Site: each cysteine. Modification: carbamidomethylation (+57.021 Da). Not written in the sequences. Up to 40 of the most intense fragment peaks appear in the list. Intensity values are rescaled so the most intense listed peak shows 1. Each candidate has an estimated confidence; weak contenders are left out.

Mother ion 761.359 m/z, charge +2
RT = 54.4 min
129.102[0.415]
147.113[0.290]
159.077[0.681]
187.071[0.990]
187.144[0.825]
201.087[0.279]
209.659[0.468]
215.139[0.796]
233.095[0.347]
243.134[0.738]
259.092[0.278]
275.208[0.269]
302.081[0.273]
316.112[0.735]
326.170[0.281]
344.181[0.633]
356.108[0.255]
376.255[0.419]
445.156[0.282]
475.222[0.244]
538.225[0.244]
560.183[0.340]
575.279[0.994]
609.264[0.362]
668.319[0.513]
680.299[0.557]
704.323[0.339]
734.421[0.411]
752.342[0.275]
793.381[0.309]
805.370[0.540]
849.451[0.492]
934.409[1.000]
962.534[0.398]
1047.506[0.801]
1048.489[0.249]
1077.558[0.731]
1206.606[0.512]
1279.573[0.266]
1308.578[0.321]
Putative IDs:
#1 DAEEDLDMQVTKK (confidence 0.99)
Modifications: none; Elemental formula: C62H104N16O26S; Intensity explained: 39%; Precursor neutral mass: 1520.703 Da
Identified fragments: 129.102 [y1-H2O], 147.113 [y1], 159.077 [a2], 187.071 [b2], 275.208 [y2], 316.112 [b3], 376.255 [y3], 445.156 [b4], 560.183 [b5], 668.319 [y11++], 734.421 [y6], 849.451 [y7], 962.534 [y8], 1077.558 [y9], 1206.606 [y10]

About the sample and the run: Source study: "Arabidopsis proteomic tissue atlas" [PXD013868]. Source organism: Arabidopsis thaliana. Conditions of this sample: strain: Columbia-0; genotype: wild type. Peptides were generated by digestion with trypsin. The peptide ions were fragmented by HCD; the mass spectrometer was Q Exactive HF.